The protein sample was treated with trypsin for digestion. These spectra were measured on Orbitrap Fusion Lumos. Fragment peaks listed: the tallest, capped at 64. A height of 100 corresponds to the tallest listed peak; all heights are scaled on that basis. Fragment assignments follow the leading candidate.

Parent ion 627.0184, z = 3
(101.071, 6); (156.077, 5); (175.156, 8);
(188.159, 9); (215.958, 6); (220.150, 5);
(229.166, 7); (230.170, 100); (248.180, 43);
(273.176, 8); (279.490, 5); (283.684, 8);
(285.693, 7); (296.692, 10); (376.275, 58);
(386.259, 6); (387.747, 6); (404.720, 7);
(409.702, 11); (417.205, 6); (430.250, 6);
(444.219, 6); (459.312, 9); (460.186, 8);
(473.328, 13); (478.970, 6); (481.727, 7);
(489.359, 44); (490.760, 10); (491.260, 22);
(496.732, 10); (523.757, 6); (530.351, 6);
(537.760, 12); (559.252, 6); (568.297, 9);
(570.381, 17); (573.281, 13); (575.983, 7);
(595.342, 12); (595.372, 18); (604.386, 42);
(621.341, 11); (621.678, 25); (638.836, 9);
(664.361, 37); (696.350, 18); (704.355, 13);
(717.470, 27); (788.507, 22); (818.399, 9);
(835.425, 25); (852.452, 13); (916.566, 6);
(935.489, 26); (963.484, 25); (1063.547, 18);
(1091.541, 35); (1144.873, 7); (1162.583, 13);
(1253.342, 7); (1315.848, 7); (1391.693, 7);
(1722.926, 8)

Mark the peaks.
101.071 [immonium Q]; 230.170 [tag ion]; 376.275 [y1]; 409.702 [b5-NH3^2]; 489.359 [y2]; 537.760 [b7-NH3^2]; 573.281 [b8-NH3^2]; 604.386 [y3]; 621.341 [prec-NH3^3]; 664.361 [b3]; 704.355 [b4-NH3]; 717.470 [y4]; 788.507 [y5]; 818.399 [b5-NH3]; 835.425 [b5]; 916.566 [y6]; 935.489 [a6]; 963.484 [b6]; 1063.547 [a7]; 1091.541 [b7]; 1162.583 [b8]

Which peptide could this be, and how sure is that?
[TMT6plex]-RYDGNQQALDLK[TMT6plex]
Estimated confidence: 99%
Alternative assignments: n/a